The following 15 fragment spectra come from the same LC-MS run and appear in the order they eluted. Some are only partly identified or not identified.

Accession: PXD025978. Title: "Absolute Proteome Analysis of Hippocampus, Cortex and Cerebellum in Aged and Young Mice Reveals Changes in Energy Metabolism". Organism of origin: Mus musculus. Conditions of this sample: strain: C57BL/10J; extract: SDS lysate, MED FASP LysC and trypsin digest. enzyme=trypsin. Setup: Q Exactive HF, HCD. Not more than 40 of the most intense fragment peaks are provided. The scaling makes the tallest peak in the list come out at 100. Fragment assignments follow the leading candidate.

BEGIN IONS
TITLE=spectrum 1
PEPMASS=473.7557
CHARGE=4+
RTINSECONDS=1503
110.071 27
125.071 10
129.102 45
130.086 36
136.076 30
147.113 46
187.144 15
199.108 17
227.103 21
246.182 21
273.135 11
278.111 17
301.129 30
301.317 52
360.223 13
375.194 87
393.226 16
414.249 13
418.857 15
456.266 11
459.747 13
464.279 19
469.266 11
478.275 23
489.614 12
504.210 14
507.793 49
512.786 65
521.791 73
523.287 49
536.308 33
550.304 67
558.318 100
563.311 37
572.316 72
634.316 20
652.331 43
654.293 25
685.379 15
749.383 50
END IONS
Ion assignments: 129.102 (y1-H2O); 130.086 (y1-NH3); 136.076 (Y immonium); 147.113 (y1); 199.108 (int. TP); 227.103 (int. PE); 246.182 (y2); 278.111 (int. YN); 360.223 (y3); 375.194 (y6(2+)); 414.249 (b4); 469.266 (b9-H2O(2+)); 478.275 (b9(2+)); 504.210 (int. PEYN); 512.786 (b10-H2O(2+)); 521.791 (b10(2+)); 523.287 (y4); 563.311 (b11-H2O(2+)); 572.316 (b11(2+)); 634.316 (y5-H2O); 652.331 (y5); 749.383 (y6)
Suggested sequence: VRSAVQRGTSTPEYNVK
Confidence in the match: secure
Calculated mass: 1890.9912 Da
Error: +1.3 ppm
Observed mass: 1890.994 Da

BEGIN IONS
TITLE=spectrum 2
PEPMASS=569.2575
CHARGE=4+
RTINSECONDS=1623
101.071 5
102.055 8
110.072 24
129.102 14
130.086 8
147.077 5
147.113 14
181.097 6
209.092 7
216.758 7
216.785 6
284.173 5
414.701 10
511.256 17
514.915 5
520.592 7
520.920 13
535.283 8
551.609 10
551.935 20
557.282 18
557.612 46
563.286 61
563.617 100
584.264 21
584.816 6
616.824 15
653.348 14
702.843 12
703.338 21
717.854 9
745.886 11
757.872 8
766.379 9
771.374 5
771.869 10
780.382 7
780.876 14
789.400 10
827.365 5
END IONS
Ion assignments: 102.055 (a1); 110.072 (H immonium); 129.102 (y1-H2O); 130.086 (y1-NH3); 147.113 (y1); 209.092 (b2-H2O); 414.701 (y7(2+)); 584.264 (y15(3+)); 827.365 (y14(2+))
Suggested sequence: EPEPAPPYHSPEDSRDHADK
Confidence in the match: uncertain
Observed mass: 2273.001 Da

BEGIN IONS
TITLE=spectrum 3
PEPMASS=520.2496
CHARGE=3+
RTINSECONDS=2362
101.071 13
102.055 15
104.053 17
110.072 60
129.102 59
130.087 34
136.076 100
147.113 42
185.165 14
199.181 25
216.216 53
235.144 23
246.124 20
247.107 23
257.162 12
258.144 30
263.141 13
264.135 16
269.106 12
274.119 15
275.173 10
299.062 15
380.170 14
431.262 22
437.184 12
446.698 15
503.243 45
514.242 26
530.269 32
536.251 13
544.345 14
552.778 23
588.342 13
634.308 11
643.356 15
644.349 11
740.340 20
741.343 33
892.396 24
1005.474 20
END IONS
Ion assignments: 101.071 (a1); 102.055 (E immonium); 129.102 (y1-H2O); 130.087 (y1-NH3); 136.076 (Y immonium); 147.113 (y1); 235.144 (int. YV-CO); 258.144 (y2-H2O); 263.141 (int. YV); 264.135 (a2); 274.119 (b2-H2O); 437.184 (b3-H2O); 446.698 (y7(2+)); 503.243 (y8(2+)); 514.242 (p-H2O(3+)); 536.251 (b4-H2O); 552.778 (y9(2+)); 634.308 (y10(2+)); 892.396 (y7); 1005.474 (y8)
Suggested sequence: QYYVLCNNREEK
Confidence in the match: probable
Calculated mass: 1557.7246 Da
Error: +1.5 ppm
Observed mass: 1557.727 Da

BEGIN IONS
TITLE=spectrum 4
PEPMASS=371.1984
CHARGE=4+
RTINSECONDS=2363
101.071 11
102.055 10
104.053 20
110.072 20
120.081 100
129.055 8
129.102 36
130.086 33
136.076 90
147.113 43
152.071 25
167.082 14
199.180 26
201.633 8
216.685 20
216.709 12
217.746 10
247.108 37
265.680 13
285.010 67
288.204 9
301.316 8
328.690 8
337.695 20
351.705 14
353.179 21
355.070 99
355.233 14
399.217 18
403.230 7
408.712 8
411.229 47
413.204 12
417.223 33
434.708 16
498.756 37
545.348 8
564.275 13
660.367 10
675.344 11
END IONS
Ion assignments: 101.071 (Q immonium); 104.053 (M immonium); 129.102 (y1-H2O); 130.086 (y1-NH3); 136.076 (Y immonium); 147.113 (y1); 199.180 (a2); 265.680 (y4(2+)); 351.705 (y6(2+)); 355.233 (b3); 408.712 (y7-NH3(2+)); 417.223 (y7(2+)); 498.756 (y8(2+)); 564.275 (y9(2+))
Suggested sequence: LIQMYMGDRRAK
Confidence in the match: secure
Calculated mass: 1480.7643 Da
Error: +0.1 ppm
Observed mass: 1480.764 Da

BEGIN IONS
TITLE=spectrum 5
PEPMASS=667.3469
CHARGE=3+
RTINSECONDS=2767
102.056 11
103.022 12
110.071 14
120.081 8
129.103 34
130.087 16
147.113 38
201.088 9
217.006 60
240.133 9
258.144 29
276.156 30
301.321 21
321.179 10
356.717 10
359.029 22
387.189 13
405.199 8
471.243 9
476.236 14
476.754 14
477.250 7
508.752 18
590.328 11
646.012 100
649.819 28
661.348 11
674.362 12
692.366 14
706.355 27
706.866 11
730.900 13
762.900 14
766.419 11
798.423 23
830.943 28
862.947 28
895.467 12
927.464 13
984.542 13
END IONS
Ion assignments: 102.056 (E immonium); 129.103 (y1-H2O); 130.087 (y1-NH3); 147.113 (y1); 201.088 (int. AE); 258.144 (y2-H2O); 276.156 (y2); 321.179 (b6(2+)); 387.189 (y3-H2O); 405.199 (y3); 476.236 (y4); 508.752 (b9(2+)); 646.012 (p-CH4SO(3+)); 649.819 (b12(2+)); 661.348 (p-H2O(3+)); 706.355 (b13(2+)); 762.900 (b14(2+)); 798.423 (b15(2+)); 862.947 (b16(2+)); 927.464 (b17(2+)); 984.542 (y9)
Suggested sequence: RRAAGEVM(+15.99)EPANLLAEEK
Confidence in the match: probable
Calculated mass: 1999.0157 Da
Error: +1.6 ppm
Observed mass: 1999.019 Da

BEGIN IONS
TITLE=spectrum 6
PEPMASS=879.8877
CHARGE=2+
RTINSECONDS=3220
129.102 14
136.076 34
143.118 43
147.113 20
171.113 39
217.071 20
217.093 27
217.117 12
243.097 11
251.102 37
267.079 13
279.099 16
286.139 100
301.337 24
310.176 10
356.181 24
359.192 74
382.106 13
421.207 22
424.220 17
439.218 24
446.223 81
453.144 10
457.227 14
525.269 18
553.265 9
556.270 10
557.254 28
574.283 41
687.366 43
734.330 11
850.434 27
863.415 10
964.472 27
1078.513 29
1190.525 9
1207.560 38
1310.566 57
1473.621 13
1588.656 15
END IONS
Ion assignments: 129.102 (y1-H2O); 136.076 (Y immonium); 143.118 (a2); 147.113 (y1); 171.113 (b2); 251.102 (int. DY-CO); 267.079 (int. YC); 279.099 (int. DY); 286.139 (b3); 359.192 (y3); 382.106 (int. DYC); 446.223 (y4); 453.144 (int. ADYC); 556.270 (y5-H2O); 557.254 (y5-NH3); 574.283 (y5); 687.366 (y6); 850.434 (y7); 964.472 (y8); 1078.513 (y9); 1190.525 (y10-NH3); 1207.560 (y10); 1310.566 (y11); 1473.621 (y12); 1588.656 (y13)
Suggested sequence: VADYCENNYIQSPDK
Confidence in the match: secure
Calculated mass: 1757.7567 Da
Error: +2.4 ppm
Observed mass: 1757.761 Da

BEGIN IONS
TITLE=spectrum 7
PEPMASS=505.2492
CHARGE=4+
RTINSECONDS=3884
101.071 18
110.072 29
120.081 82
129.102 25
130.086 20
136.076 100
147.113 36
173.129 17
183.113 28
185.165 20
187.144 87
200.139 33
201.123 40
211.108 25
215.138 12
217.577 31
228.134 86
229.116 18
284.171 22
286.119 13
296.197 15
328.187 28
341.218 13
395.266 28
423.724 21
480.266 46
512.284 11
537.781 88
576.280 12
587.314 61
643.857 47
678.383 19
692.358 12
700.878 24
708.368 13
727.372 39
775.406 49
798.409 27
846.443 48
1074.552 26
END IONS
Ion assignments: 101.071 (Q immonium); 110.072 (H immonium); 120.081 (F immonium); 129.102 (y1-H2O); 130.086 (y1-NH3); 136.076 (Y immonium); 147.113 (y1); 187.144 (a2); 215.138 (b2); 284.171 (y2); 328.187 (int. VEV); 512.284 (y4); 708.368 (b6); 727.372 (y6); 798.409 (y7)
Suggested sequence: TIQHVEVFCYASQDLHK
Confidence in the match: secure
Calculated mass: 2016.9727 Da
Error: -2.5 ppm
Observed mass: 2016.968 Da

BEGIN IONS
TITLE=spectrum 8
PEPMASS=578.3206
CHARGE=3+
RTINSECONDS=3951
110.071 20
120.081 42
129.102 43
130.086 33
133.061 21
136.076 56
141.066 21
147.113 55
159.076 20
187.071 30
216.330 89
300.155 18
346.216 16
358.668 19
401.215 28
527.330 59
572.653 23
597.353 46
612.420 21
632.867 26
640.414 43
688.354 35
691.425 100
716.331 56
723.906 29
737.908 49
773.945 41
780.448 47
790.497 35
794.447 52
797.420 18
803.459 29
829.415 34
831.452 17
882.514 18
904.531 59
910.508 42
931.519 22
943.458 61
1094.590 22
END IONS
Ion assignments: 120.081 (F immonium); 129.102 (y1-H2O); 130.086 (y1-NH3); 147.113 (y1); 159.076 (a2); 187.071 (b2); 346.216 (y5(2+)); 358.668 (b7(2+)); 691.425 (y5); 716.331 (b7); 773.945 (y13(2+)); 790.497 (y6); 829.415 (b8); 831.452 (y14(2+)); 904.531 (y7); 943.458 (b9)
Suggested sequence: ADSTRNALNVLQRFK
Confidence in the match: secure
Calculated mass: 1731.9380 Da
Error: +1.1 ppm
Observed mass: 1731.940 Da
Likely also present: RISGLIYEETRGVLK/3 at m/z 578.67, with 527.330 (b5); 640.414 (b6); 931.519 (y8); 1094.590 (y9)

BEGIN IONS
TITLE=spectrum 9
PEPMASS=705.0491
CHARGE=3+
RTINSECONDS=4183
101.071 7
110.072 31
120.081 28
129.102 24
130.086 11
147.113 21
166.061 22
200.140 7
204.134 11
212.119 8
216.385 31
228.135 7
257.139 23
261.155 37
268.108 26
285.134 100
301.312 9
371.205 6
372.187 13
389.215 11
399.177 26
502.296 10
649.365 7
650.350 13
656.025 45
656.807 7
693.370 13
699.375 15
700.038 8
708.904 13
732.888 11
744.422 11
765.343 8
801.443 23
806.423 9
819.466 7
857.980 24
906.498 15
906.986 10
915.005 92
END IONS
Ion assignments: 101.071 (Q immonium); 110.072 (H immonium); 120.081 (F immonium); 129.102 (y1-H2O); 130.086 (y1-NH3); 147.113 (y1); 200.140 (int. NL-CO); 204.134 (y2); 228.135 (int. NL); 257.139 (a2); 261.155 (y3); 285.134 (b2); 371.205 (y4-H2O); 372.187 (y4-NH3); 389.215 (y4); 399.177 (b3); 502.296 (y5); 649.365 (y6); 656.025 (y19(3+)); 699.375 (p-NH3(3+)); 708.904 (y14(2+)); 732.888 (b14(2+)); 744.422 (y15(2+)); 801.443 (y16(2+)); 806.423 (b15(2+)); 819.466 (y8); 857.980 (y17(2+)); 906.498 (y18-NH3(2+)); 915.005 (y18(2+))
Suggested sequence: FHNLNAGPSRTVGLFLQGGK
Confidence in the match: secure
Calculated mass: 2112.1229 Da
Error: +1.2 ppm
Observed mass: 2112.125 Da

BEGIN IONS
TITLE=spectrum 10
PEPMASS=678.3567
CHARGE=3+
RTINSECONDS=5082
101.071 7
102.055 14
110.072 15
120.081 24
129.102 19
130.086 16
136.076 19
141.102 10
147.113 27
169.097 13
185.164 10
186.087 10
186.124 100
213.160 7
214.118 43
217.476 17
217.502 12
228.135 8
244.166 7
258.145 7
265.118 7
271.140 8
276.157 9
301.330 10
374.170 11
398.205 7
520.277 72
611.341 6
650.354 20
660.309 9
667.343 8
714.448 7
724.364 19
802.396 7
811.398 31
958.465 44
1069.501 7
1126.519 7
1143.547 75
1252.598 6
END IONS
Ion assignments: 101.071 (Q immonium); 102.055 (E immonium); 110.072 (H immonium); 120.081 (F immonium); 129.102 (y1-H2O); 130.086 (y1-NH3); 136.076 (Y immonium); 147.113 (y1); 244.166 (y5(2+)); 265.118 (a2); 660.309 (b10(2+)); 714.448 (y7); 802.396 (b13(2+))
Suggested sequence: YEHLRQFCLELNGLAVK
Confidence in the match: probable
Calculated mass: 2032.0564 Da
Error: -4.0 ppm
Observed mass: 2032.048 Da

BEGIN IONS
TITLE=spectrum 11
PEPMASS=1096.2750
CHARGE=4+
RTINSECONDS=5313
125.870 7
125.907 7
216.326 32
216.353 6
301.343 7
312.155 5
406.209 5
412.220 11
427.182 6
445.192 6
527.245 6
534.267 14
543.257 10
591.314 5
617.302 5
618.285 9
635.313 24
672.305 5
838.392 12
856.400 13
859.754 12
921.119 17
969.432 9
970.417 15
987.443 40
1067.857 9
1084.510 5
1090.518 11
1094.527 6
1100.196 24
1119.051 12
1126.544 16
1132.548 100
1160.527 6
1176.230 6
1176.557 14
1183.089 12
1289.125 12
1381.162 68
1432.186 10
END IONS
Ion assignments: 312.155 (b3-H2O); 406.209 (int. PPPN); 412.220 (int. PSNL); 427.182 (b4-H2O); 445.192 (b4); 534.267 (int. PPPNQ); 543.257 (int. PSNLM); 635.313 (int. PPPNQT); 838.392 (b8-H2O); 856.400 (b8); 859.754 (y23(3+)); 921.119 (y25(3+)); 969.432 (b9-H2O); 970.417 (b9-NH3); 987.443 (b9); 1067.857 (y29(3+)); 1084.510 (b10); 1100.196 (y30(3+)); 1119.051 (y20(2+)); 1132.548 (y31(3+)); 1176.230 (y32(3+)); 1176.557 (y32(3+) M+1); 1183.089 (y21(2+)); 1289.125 (y23(2+)); 1381.162 (y25(2+))
Suggested sequence: ESLDPSNLMPPPNQTPSPDQPFTLSTSREESSIPRADSEK
Confidence in the match: uncertain
Observed mass: 4381.071 Da

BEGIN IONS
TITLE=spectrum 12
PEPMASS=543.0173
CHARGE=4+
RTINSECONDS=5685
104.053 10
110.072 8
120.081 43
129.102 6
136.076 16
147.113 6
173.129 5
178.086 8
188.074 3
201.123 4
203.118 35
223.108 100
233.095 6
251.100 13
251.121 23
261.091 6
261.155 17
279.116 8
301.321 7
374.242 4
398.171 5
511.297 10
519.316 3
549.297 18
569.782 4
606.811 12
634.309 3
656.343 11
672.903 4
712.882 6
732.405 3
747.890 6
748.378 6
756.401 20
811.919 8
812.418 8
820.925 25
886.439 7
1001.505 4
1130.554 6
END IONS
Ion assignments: 104.053 (M immonium); 110.072 (H immonium); 120.081 (F immonium); 129.102 (y1-H2O); 136.076 (Y immonium); 147.113 (y1); 173.129 (int. SL-CO); 201.123 (int. SL); 223.108 (a2); 233.095 (b2-H2O); 251.100 (b2); 251.121 (int. FM-CO); 261.091 (int. ME); 261.155 (y2); 279.116 (int. FM); 374.242 (y3); 398.171 (b3); 511.297 (y4); 549.297 (y9(2+)); 606.811 (y10(2+)); 656.343 (y11(2+)); 712.882 (y12(2+)); 747.890 (y13-NH3(2+)); 756.401 (y13(2+)); 811.919 (y14-H2O(2+)); 812.418 (y14-NH3(2+)); 820.925 (y14(2+)); 886.439 (y15(2+))
Suggested sequence: SYFMESLVDARMLDHLNK
Confidence in the match: secure
Calculated mass: 2168.0394 Da
Error: +0.3 ppm
Observed mass: 2168.040 Da

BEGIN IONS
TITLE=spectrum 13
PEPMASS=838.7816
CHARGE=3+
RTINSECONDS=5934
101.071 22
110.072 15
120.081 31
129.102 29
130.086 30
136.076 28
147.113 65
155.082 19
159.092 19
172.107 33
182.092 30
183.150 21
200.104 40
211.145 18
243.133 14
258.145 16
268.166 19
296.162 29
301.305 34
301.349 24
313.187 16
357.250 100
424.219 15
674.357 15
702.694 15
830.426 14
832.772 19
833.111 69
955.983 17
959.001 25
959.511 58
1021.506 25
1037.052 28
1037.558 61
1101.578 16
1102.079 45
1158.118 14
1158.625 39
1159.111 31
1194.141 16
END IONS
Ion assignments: 101.071 (a1); 129.102 (y1-H2O); 130.086 (y1-NH3); 136.076 (Y immonium); 147.113 (y1); 159.092 (W immonium); 172.107 (a2); 182.092 (b2-H2O); 183.150 (int. PI-CO); 200.104 (b2); 211.145 (int. PI); 243.133 (int. IE); 296.162 (b3-NH3); 313.187 (b3); 357.250 (y3); 424.219 (b4-H2O); 832.772 (p-H2O(3+)); 833.111 (p-NH3(3+)); 955.983 (b17-NH3(2+)); 1021.506 (b18-NH3(2+)); 1037.052 (y18(2+)); 1037.558 (y18(2+) M+1); 1101.578 (y19(2+)); 1158.118 (y20(2+))
Suggested sequence: QAIEGVGNLRLGYWNQQMVPIK
Confidence in the match: probable
Calculated mass: 2513.3213 Da
Error: +0.7 ppm
Observed mass: 2513.323 Da

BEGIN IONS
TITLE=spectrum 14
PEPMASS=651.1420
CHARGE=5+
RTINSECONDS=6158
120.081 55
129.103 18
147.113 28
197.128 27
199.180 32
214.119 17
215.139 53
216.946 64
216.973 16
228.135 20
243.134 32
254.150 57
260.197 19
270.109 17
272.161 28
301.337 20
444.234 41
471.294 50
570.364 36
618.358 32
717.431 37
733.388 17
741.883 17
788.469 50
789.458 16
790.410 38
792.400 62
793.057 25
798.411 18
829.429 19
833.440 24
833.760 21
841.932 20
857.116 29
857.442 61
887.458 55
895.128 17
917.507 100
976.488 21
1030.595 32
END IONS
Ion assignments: 120.081 (F immonium); 129.103 (y1-H2O); 147.113 (y1); 215.139 (a2); 243.134 (b2); 260.197 (y2); 270.109 (int. PGD); 444.234 (y8(2+)); 471.294 (y4); 618.358 (y5); 733.388 (y6); 790.410 (y7); 833.440 (y21(3+)); 857.116 (y22(3+)); 857.442 (y22(3+) M+1); 887.458 (y8)
Suggested sequence: ELVNNLAEIYGRIEREHQISPGDFPNLK
Confidence in the match: probable
Calculated mass: 3250.6735 Da
Error: +0.0 ppm
Observed mass: 3250.674 Da
Likely also present: GTLIEAFPVLGGK/2 at m/z 651.38, with 272.161 (b3); 570.364 (y6); 717.431 (y7); 788.469 (y8); 917.507 (y9); 1030.595 (y10)

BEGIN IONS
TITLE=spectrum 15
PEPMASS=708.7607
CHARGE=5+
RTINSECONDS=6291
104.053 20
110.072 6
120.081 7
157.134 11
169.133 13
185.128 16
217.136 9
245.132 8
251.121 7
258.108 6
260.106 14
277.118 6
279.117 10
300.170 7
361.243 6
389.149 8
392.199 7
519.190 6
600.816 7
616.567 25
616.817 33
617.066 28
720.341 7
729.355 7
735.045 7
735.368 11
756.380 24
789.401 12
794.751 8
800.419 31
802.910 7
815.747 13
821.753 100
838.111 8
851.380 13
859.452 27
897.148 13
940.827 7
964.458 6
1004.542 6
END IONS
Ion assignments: 104.053 (M immonium); 110.072 (H immonium); 120.081 (F immonium); 157.134 (a2); 185.128 (b2); 217.136 (int. MI-CO); 245.132 (int. MI); 251.121 (int. FM-CO); 258.108 (int. QE); 260.106 (int. MQ); 277.118 (int. EF); 279.117 (int. FM); 361.243 (y3); 389.149 (int. MQE); 392.199 (int. FMI); 720.341 (b6); 756.380 (y20(3+)); 789.401 (y21(3+)); 821.753 (y22(3+)); 851.380 (b7); 859.452 (y23(3+)); 897.148 (y24(3+)); 940.827 (y25(3+)); 964.458 (b8)
Suggested sequence: LAMQEFMILPVGAESFRDAM(+15.99)RLGAEVYHTLK
Confidence in the match: probable
Calculated mass: 3538.7775 Da
Error: -2.9 ppm
Observed mass: 3538.767 Da